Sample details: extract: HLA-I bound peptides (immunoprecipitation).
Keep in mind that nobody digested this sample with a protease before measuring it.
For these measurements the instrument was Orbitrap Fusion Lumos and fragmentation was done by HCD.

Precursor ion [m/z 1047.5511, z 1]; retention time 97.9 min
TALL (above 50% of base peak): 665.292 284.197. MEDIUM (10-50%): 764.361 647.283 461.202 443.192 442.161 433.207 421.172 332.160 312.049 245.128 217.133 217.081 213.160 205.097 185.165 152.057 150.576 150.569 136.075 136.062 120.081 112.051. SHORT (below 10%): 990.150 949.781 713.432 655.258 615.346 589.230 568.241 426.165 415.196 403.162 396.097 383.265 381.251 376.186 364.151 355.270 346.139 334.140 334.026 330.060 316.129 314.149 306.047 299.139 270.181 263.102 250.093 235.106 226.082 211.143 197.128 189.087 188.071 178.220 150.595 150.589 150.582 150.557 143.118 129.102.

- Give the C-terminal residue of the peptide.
  The residue is tryptophan (W).

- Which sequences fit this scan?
  IVAVPFSEW (confidence 99%)

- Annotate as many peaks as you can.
  665.292  y5
284.197  b3
461.202  internal PFSE
213.160  b2
332.160  internal PFS
205.097  y1
185.165  a2
647.283  y5-H2O
421.172  y3
120.081  imm F
764.361  y6
355.270  a4
316.129  y2-H2O
314.149  internal PFS-H2O
568.241  y4
383.265  b4
270.181  internal VAV
403.162  y3-H2O
346.139  internal FSE-H2O
364.151  internal FSE
334.140  y2

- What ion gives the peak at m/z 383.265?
  m/z 383.265 is labelled b4, which refers to the first 4 residues (IVAV), charge 1+.

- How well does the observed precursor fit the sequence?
  Calculation gives m/z 1047.5510, hence an error of +0.1 ppm.

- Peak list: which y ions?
  y1, y2, y3, y4, y5 and y6.

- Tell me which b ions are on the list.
  b2, b3 and b4.